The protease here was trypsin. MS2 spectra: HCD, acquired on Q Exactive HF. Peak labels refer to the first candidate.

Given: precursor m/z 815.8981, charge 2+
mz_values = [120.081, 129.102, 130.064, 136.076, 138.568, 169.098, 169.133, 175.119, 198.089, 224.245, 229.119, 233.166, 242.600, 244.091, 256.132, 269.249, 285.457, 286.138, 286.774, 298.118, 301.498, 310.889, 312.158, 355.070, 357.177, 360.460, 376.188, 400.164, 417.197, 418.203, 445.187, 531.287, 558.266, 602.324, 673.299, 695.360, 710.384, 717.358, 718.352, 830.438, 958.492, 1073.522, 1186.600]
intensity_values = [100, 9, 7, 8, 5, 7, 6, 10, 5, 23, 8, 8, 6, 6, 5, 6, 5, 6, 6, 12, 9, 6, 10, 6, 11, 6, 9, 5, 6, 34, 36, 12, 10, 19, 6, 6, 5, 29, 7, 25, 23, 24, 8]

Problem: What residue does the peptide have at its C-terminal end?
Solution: Residue: alanine (A).

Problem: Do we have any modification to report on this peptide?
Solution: Yes, it carries cyclisation to pyroglutamate on the N-terminus.

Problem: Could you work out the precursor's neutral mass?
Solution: The neutral mass is 1629.782 Da, from (m/z − 1.00728) × 2.

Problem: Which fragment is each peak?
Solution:
- y4, 418.203
- y5, 531.287
- y6, 602.324
- y7, 717.358
- y8, 830.438
- y9, 958.492
- y10, 1073.522
- y11, 1186.600
- b2, 298.118
- b3, 445.187
- b4, 558.266
- b5, 673.299
- y3-H2O, 244.091
- a3, 417.197
- int(LD), 229.119
- int(LDQ), 357.177
- int(FLD), 376.188
- imm(F), 120.081

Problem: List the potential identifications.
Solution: [Gln->pyro-Glu]-QWFLDQLDALRDGA
Estimated probability: 99%

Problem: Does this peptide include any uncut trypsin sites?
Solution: Cleavage was missed after R11, for a total of 1.

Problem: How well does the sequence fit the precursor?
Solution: Calculation gives m/z 815.8966, hence an error of +1.8 ppm.